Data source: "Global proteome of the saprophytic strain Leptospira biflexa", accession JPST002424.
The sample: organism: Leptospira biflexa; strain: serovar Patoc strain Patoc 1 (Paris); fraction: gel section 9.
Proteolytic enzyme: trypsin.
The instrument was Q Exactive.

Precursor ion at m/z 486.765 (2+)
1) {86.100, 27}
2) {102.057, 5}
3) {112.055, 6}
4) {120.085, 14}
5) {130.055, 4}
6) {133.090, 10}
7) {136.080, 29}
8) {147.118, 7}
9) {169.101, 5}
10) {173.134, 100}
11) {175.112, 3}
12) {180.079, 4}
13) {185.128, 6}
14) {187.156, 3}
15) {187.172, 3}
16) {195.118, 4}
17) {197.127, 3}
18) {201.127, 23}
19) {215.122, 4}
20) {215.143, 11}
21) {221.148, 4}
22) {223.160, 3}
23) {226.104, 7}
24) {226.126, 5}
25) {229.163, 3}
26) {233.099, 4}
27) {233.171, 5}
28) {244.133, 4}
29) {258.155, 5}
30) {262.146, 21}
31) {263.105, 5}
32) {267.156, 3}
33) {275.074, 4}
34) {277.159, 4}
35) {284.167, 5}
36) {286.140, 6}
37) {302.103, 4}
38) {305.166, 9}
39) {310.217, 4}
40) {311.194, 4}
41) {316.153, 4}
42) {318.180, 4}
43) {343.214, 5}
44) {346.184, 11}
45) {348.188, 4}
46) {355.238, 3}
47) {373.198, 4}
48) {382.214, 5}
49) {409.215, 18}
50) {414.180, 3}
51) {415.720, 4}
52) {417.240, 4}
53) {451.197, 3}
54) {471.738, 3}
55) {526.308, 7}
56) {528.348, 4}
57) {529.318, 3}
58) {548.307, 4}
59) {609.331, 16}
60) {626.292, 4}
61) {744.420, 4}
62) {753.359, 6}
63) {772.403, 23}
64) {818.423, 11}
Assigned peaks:
  86.100 imm L/I
  120.085 imm F
  136.080 imm Y
  147.118 y1
  173.134 a2
  201.127 b2
  244.133 y2-H2O
  262.146 y2
  263.105 internal FD
  277.159 internal LY
  305.166 y5²⁺
  346.184 b3-H2O
  409.215 y3
  609.331 y5
  772.403 y6
Peptide: SLYSLFDK (prob. 99%)
PTMs: none
Formula: C46H69N9O14
Intensity explained: 58%
Bonds covered: 5 of 7
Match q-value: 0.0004
Order not shown by the fragments: S1-L2, S4-L5